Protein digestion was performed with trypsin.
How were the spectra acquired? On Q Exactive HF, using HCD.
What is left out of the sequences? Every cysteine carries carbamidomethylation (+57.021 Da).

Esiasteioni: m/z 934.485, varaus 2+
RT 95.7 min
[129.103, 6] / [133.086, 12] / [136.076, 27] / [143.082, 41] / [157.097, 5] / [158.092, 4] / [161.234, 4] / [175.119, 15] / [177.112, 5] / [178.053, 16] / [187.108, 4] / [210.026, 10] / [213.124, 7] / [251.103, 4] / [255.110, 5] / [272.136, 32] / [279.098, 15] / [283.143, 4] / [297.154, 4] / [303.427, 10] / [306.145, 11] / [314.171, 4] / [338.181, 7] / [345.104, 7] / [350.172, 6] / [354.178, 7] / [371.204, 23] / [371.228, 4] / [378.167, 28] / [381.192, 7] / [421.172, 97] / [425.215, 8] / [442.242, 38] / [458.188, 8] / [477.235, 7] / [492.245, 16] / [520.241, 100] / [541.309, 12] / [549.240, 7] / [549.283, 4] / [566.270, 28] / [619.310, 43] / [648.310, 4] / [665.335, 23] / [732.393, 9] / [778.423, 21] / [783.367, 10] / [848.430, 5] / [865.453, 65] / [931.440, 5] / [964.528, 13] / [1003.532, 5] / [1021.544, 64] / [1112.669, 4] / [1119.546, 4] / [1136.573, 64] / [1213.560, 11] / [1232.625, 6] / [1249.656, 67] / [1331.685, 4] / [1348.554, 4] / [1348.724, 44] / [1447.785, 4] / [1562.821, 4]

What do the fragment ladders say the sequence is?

The precursor, m/z 934.485 with charge state 2+, has neutral mass 1866.955 Da.

y series, C-terminal end first, starting from the mass of water plus a proton (19.018):
y1 175.119: +156.101 = R
y2 338.181: +163.062 = Y
y4 566.270: +228.089 = perhaps M + P, or N + N (order unknown)
y5 665.335: +99.065 = V
y6 778.423: +113.088 = L/I
y7 865.453: +87.030 = S
y8 964.528: +99.075 = V
y9 1021.544: +57.016 = G
y10 1136.573: +115.029 = D
y11 1249.656: +113.083 = L/I
y12 1348.724: +99.068 = V
y13 1447.785: +99.061 = V
y14 1562.821: +115.036 = D
Final y -> MH+: 305.14 = an unresolved gap

Beginning at a proton (1.007), read the b ions from the N-terminus:
b(n) 143.082: +142.075 = maybe A + A
b(n) 306.145: +163.063 = Y
b(n) 421.172: +115.027 = D
b(n) 520.241: +99.069 = V
b(n) 619.310: +99.069 = V
b(n) 732.393: +113.083 = L/I

What the steps support is [142.075 Da]YDVVLDGVSLV[228.089 Da]YR; they leave the rest open. Any L could be I.

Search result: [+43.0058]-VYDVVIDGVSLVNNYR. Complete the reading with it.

142.075: [+43.0058]-V, 142.074 by calculation
228.089: NN, 228.086 by calculation
The whole peptide comes to 1866.948 Da, against 1866.955 measured.

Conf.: 90%
What each peak is:
ion	m/z
b4	520.24
b3	421.17
y11	1249.66
y7	865.45
y9	1021.54
y10	1136.57
y12	1348.72
b5	619.31
b1	143.08
y4	566.27
YDV internal	378.17
imm Y	136.08
y5	665.34
y6	778.42
a4	492.25
YD internal	279.10
y1	175.12
y8	964.53
b2	306.15
b6	732.39
y4-NH3	549.24
YDVV internal	477.24
y2	338.18
GV-CO internal	129.10
y11-NH3	1232.63
y9-H2O	1003.53
GV internal	157.10
y7-NH3	848.43
y13	1447.79
VS internal	187.11
y10-NH3	1119.55
DVV internal	314.17
y14	1562.82
YD-CO internal	251.10
y5-NH3	648.31
y1-NH3	158.09